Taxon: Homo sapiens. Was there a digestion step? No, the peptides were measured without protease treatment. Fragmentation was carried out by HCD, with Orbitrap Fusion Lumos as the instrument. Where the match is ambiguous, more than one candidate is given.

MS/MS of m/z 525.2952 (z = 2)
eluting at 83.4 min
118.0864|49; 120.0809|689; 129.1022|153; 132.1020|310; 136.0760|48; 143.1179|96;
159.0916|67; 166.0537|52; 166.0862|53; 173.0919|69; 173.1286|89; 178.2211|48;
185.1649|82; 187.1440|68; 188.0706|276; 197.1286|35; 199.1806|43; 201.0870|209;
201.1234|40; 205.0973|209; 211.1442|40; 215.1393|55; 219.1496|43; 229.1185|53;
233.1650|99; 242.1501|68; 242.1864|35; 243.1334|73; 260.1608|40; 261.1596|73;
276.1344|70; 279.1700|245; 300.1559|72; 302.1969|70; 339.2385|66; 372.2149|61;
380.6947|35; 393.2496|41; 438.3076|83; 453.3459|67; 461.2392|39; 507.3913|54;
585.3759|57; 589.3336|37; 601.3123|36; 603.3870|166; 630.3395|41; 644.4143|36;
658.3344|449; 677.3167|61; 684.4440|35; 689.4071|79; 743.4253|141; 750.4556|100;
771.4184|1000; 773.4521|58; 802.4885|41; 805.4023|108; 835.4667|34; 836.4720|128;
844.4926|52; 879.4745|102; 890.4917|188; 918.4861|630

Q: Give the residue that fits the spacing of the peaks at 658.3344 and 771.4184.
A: gap=113.0840; residue=leucine or isoleucine (L/I); residue mass=113.0841

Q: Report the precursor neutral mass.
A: Take the m/z, subtract 1.00728, multiply what remains by 2, and you get 1048.576 Da.

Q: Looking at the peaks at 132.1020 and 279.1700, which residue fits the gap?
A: Gap 147.0680: phenylalanine (F), residue mass 147.0684.

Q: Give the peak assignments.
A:
132.1020	y1 +L
279.1700	y2 +F
879.4745	y7
242.1501	b3 +GLA
658.3344	b6 +RME
771.4184	b7 +L
918.4861	b8 +F
261.1596	y2-H2O
143.1179	a2
630.3395	a6
743.4253	a7
890.4917	a8
215.1393	int. EL-CO
243.1334	int. EL
120.0809	imm F

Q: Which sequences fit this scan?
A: GLARMELFL (prob. 98%)
Further peaks fit a co-eluting peptide: AEVFPLKVF, charge 2, m/z 525.31; its peaks: y1 166.0862, b2 201.0870, b3 300.1559, y3 393.2496, y5 603.3870, y6 750.4556